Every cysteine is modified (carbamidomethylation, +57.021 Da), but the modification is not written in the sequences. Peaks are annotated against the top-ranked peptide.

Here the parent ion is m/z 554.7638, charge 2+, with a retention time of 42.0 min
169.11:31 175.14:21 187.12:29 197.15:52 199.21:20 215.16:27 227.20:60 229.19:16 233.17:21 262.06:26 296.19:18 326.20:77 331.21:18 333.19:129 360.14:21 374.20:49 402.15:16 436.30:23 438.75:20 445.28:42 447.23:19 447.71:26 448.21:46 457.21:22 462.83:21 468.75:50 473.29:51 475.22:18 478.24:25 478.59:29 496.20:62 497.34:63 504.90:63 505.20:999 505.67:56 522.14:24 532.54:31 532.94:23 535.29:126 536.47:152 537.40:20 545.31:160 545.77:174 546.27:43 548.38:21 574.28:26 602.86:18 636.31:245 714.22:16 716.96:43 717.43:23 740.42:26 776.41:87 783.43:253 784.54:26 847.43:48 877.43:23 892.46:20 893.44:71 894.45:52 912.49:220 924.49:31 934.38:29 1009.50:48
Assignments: y1 = 175.14, y2 = 262.06, y3 = 333.19, y4 = 448.21, y5 = 535.29, y6 = 636.31, y7 = 783.43, y8 = 912.49, y9 = 1009.50, y9^2 = 505.20, b2 = 197.15, b3 = 326.20, b4 = 473.29, b5 = 574.28, b7 = 776.41, b8 = 847.43, b9 = 934.38, a2 = 169.11, a4 = 445.28, parent-H2O^2 = 545.77, y7 iso1 = 784.54
Peptide call: VPEFTSDASR [99%]
Mods: none
Elemental formula: C47H73N13O18
Theoretical neutral mass: 1107.5197 Da
Mass error: -6.0 ppm
Bond coverage: 9 of 9
Measured neutral mass: 1107.513 Da
Residues the ladder does not order: none

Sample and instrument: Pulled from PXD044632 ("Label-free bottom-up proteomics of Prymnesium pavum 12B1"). The sample was sourced from Prymnesium parvum. Sample details: strain: 12B1; material: lyophilized cell pellet; extract: tryptic peptides (urea/SDS lysate). Protease for the digest: trypsin. Measured on Orbitrap Fusion (CID). The fragment scans are low resolution (about ±0.5 m/z).